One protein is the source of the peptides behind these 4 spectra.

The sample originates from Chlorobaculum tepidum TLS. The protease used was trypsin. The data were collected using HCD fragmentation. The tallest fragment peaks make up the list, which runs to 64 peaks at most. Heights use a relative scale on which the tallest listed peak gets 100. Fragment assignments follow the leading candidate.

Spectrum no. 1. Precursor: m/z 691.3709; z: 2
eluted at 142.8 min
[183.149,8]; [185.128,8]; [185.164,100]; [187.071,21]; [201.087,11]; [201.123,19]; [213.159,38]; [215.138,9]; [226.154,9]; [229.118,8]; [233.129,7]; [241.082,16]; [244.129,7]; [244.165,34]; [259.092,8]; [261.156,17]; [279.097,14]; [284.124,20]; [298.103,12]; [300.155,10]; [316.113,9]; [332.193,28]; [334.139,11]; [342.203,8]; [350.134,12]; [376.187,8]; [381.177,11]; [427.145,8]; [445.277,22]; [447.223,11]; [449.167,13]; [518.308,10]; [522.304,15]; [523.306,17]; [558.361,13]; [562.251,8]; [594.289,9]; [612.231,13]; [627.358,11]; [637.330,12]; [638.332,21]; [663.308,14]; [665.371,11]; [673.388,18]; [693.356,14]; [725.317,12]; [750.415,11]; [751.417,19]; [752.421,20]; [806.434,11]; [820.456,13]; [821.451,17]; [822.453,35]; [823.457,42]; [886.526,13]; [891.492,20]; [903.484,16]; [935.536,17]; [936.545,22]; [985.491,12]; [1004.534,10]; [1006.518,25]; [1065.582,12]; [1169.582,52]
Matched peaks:
261.156 → y2 +NK
332.193 → y3 +A
445.277 → y4 +I
558.361 → y5 +I
673.388 → y6 +D
820.456 → y7 +F
891.492 → y8 +A
1006.518 → y9 +D
1169.582 → y10 +Y
213.159 → b2 +IV
244.129 → y2-NH3
185.164 → a2
334.139 → internal DAF
342.203 → internal DII
350.134 → internal YDA
376.187 → internal FDI
447.223 → internal AFDI
449.167 → internal DAFD
Peptide call: IVYDAFDIIANK, 0.99
Probable co-eluting peptide: EGEELAIDFLSR (2+), giving b2 187.071, b3 316.113, y4 522.304, y5 637.330, y6 750.415, y7 821.451

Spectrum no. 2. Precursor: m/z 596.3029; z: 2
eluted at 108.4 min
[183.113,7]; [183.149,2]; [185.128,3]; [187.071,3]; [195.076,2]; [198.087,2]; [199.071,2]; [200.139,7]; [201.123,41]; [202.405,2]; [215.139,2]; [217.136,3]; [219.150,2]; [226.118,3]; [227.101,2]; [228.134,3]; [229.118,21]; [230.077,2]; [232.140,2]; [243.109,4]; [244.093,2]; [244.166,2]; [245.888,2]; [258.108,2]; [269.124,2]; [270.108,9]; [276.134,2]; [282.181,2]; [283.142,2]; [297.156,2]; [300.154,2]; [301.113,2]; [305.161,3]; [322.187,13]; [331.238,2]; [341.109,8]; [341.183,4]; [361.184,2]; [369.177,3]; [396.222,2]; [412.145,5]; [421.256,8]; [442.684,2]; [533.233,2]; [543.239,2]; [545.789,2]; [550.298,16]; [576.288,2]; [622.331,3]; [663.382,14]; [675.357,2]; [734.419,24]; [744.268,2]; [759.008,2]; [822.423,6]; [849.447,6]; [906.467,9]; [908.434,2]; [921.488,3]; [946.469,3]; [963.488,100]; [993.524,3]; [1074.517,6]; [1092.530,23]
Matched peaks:
322.187 → y2 +FR
421.256 → y3 +V
550.298 → y4 +E
663.382 → y5 +L
734.419 → y6 +A
849.447 → y7 +D
906.467 → y8 +G
963.488 → y9 +G
1092.530 → y10 +E
229.118 → b2 +VE
305.161 → y2-NH3
946.469 → y9-NH3
1074.517 → y10-H2O
201.123 → a2
185.128 → internal AL
187.071 → internal EG
230.077 → internal GGD
244.093 → internal EGG
300.154 → internal DAL
301.113 → internal GGDA
Peptide call: VEGGDALEVFR, 0.99

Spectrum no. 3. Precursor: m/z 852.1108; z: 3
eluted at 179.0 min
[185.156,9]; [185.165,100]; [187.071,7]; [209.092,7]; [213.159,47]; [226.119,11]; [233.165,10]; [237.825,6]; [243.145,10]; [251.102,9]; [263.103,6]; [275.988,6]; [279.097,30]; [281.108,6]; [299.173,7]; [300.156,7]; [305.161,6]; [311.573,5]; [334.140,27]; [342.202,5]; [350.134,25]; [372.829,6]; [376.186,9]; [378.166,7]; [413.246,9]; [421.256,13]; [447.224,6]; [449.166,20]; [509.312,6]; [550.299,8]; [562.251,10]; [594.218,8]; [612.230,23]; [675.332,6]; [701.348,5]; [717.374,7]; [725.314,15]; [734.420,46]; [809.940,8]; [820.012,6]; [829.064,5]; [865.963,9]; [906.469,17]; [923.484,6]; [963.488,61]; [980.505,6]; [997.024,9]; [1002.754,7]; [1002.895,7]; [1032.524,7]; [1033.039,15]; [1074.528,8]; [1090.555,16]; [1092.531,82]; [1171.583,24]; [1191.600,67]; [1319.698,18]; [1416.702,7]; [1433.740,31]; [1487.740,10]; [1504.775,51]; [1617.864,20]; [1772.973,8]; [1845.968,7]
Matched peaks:
421.256 → y3 +VFR
550.299 → y4 +E
734.420 → y6 +AL
906.469 → y8 +GD
963.488 → y9 +G
1092.531 → y10 +E
1191.600 → y11 +V
1319.698 → y12 +K
1433.740 → y13 +N
717.374 → y13^2
1504.775 → y14 +A
1617.864 → y15 +I
1845.968 → y17 +DI
923.484 → y17^2
997.024 → y18^2 +F
1171.583 → y21^2 +YDA
213.159 → b2 +IV
305.161 → y2-NH3
1074.528 → y10-H2O
1416.702 → y13-NH3
1487.740 → y14-NH3
185.165 → a2
187.071 → internal DA
243.145 → internal NK
251.102 → internal YD-CO
263.103 → internal FD
279.097 → internal YD
299.173 → internal IAN
300.156 → internal DAL
334.140 → internal DAF
342.202 → internal DII
350.134 → internal YDA
376.186 → internal FDI
378.166 → internal VYD
447.224 → internal AFDI
449.166 → internal DAFD
Peptide call: IVYDAFDIIANKVEGGDALEVFR, 0.99

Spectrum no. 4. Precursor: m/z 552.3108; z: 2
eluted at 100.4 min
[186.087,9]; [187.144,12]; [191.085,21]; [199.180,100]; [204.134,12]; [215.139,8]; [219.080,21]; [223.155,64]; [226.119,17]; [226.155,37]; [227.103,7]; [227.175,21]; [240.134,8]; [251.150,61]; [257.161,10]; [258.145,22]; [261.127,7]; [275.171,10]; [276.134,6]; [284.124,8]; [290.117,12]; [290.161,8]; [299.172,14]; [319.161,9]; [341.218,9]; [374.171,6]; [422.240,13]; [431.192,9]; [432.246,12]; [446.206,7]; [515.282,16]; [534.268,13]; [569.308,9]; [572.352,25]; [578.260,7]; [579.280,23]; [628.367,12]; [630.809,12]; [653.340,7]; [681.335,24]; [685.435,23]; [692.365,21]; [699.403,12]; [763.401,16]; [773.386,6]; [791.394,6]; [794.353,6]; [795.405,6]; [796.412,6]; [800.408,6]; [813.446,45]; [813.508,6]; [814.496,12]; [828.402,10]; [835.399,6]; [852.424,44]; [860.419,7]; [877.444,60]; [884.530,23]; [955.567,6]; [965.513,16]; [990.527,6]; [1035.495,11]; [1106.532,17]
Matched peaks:
204.134 → y2 +GK
319.161 → y3 +D
432.246 → y4 +L
579.280 → y5 +M[+15.9949]
692.365 → y6 +I
763.401 → y7 +A
877.444 → y8 +N
990.527 → y9 +I
227.175 → b2 +LI
341.218 → b3 +N
515.282 → y5-CH4SO
628.367 → y6-CH4SO
699.403 → y7-CH4SO
813.446 → y8-CH4SO
860.419 → y8-NH3
199.180 → a2
299.172 → internal INA
446.206 → internal NAIM[+15.9949]
Peptide call: LINAIM[+15.9949]LDGK, 0.99

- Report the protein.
  Small ribosomal subunit protein uS7 (rpsG, P59060).

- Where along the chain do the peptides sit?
  LINAIMLDGK (25-34), IVYDAFDIIANK (41-52), IVYDAFDIIANKVEGGDALEVFR (41-63), VEGGDALEVFR (53-63).

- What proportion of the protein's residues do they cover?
  Coverage: 33 of 156 residues, 21%.